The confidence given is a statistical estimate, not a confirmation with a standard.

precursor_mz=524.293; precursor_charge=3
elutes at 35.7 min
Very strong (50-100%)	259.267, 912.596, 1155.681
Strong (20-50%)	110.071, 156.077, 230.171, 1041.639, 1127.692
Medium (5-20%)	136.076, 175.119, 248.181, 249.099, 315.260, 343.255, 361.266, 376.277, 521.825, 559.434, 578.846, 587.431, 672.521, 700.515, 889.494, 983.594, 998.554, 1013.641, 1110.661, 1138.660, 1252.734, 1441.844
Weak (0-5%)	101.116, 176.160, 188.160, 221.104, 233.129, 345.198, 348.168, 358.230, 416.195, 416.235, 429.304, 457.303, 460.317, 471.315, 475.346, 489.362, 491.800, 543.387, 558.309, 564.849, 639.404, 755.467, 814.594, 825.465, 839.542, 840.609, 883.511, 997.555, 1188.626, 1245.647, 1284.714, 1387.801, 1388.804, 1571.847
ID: [+229.1629]-K[+229.1629]LPDENPYH
Confidence: 99%
Close rivals: none
Chemical formula: C66[13C]8H113N15[15N]2O20
Intensity explained: 56%
Source protein: Putative ribonuclease-like protein YfkH (yfkH, O34437)
Residues: 267-275
Measured neutral mass: 1569.857 Da
Assigned peaks:
* 1155.681 = b6
* 912.596 = b4
* 1041.639 = b5
* 156.077 = y1
* 230.171 = cleaved tag
* 1127.692 = a6
* 110.071 = imm. H
* 700.515 = b2
* 1013.641 = a5
* 587.431 = b1
* 1252.734 = b7
* 672.521 = a2
* 136.076 = imm. Y
* 1138.660 = b6-NH3
* 559.434 = a1
* 416.195 = y3

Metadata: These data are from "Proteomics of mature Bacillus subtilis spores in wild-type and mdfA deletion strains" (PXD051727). The biological source of the sample is Bacillus subtilis PY79. Enzyme used for proteolysis: trypsin. Mass spectrometer: Orbitrap Fusion.